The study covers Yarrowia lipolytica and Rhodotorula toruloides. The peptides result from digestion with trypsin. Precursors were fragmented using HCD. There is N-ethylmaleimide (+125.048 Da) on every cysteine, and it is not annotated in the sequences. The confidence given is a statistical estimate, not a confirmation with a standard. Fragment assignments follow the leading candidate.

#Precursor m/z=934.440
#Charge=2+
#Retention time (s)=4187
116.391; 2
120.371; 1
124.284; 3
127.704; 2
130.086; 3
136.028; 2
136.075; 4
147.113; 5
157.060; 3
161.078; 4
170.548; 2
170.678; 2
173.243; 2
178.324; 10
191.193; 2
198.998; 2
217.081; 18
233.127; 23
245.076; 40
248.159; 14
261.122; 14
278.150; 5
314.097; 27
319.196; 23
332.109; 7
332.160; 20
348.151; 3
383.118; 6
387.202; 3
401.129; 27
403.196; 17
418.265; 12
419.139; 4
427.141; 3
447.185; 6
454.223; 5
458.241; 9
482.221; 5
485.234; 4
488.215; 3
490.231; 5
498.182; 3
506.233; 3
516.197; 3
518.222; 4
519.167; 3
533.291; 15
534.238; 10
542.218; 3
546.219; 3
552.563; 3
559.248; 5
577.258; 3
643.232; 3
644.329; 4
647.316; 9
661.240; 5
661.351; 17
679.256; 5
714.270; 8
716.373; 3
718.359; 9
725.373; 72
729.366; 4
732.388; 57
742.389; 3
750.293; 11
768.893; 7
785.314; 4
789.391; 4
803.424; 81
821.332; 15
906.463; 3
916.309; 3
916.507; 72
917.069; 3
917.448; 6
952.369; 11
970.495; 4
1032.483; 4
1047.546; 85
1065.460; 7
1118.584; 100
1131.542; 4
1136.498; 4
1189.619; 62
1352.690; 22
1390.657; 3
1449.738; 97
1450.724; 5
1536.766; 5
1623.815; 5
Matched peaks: 147.11 [y(1)], 248.16 [y(2)], 319.20 [y(3)], 418.27 [y(4)], 533.29 [y(5)], 661.35 [y(6)], 732.39 [y(7)], 803.42 [y(8)], 916.51 [y(9)], 1047.55 [y(10)], 1118.58 [y(11)], 1189.62 [y(12)], 1352.69 [y(13)], 1449.74 [y(14)], 725.37 [y(14)^2], 1536.77 [y(15)], 768.89 [y(15)^2], 1623.82 [y(16)], 245.08 [b(2)], 332.11 [b(3)], 419.14 [b(4)], 516.20 [b(5)], 679.26 [b(6)], 750.29 [b(7)], 821.33 [b(8)], 952.37 [b(9)], 1065.46 [b(10)], 1136.50 [b(11)], 130.09 [y(1)-NH3], 644.33 [y(6)-NH3], 716.37 [y(14)-H2O^2], 314.10 [b(3)-H2O], 401.13 [b(4)-H2O], 498.18 [b(5)-H2O], 661.24 [b(6)-H2O], 217.08 [a(2)], 233.13 [internal PY-CO], 261.12 [internal PY], 332.16 [internal PYA], 387.20 [internal AAML], 403.20 [internal PYAA], 534.24 [internal PYAAM], 136.08 [imm(Y)]
Candidate: DESSPYAAMLAAQDVATK (near certain)
Intensity explained: 84%
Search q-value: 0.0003
Observed mass: 1866.865 Da